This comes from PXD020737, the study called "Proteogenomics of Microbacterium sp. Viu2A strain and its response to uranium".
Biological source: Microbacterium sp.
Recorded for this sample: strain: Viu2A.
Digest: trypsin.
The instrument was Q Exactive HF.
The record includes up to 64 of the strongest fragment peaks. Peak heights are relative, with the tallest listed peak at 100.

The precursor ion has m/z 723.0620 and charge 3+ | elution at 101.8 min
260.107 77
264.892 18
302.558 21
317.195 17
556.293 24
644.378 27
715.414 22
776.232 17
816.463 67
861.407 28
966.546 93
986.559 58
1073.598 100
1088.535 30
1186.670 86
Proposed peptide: RALDEFEVAGLPTVIPFHR, weak, 60%
Neutral mass: 2166.164 Da
Explained peaks: 556.293: y(4); 861.407: b(7); 966.546: y(8); 1088.535: b(10)